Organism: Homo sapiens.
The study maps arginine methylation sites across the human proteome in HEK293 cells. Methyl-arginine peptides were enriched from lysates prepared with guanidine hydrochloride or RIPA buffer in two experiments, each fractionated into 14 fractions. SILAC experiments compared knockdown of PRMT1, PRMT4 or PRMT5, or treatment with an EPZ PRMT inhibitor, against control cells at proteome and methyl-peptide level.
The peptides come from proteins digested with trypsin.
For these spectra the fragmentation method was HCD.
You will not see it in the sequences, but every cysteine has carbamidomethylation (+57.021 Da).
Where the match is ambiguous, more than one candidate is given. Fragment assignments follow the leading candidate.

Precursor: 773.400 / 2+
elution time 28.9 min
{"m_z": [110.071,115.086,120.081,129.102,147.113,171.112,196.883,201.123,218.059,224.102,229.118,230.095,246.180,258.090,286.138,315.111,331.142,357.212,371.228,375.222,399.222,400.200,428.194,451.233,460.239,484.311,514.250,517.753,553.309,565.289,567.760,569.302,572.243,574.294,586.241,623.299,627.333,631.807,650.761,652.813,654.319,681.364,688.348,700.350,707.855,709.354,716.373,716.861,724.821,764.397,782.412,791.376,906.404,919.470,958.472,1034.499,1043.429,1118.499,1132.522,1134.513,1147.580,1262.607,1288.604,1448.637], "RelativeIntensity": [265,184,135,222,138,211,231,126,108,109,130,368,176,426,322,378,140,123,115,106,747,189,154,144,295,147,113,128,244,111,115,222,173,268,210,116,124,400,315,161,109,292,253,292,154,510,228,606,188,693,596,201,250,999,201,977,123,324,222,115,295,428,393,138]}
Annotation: 147.11 (y1), 553.31 (y4), 681.36 (y5), 782.41 (y6), 919.47 (y7), 460.24 (y7 2+), 1034.50 (y8), 517.75 (y8 2+), 1147.58 (y9), 574.29 (y9 2+), 1262.61 (y10), 631.81 (y10 2+), 688.35 (y11 2+), 716.86 (y12 2+), 171.11 (b2), 399.22 (b4), 627.33 (b6), 764.40 (b7), 700.35 (b12 2+), 129.10 (y1-H2O), 451.23 (y7-H2O 2+), 565.29 (y9-H2O 2+), 623.30 (y10-NH3 2+), 707.86 (y12-H2O 2+), 371.23 (a4), 201.12 (internal ID-CO), 229.12 (internal ID), 286.14 (internal GID), 110.07 (immonium H)
Assignment: IGIDIDHTQSYRK
Assignment confidence: 0.99
PTMs: none
Molecular formula: C67H108N20O22
Calculated mass: 1544.7947 Da
Protein: Msx2-interacting protein (SPEN, Q96T58)
Protein's organism: Homo sapiens
Observed mass: 1544.785 Da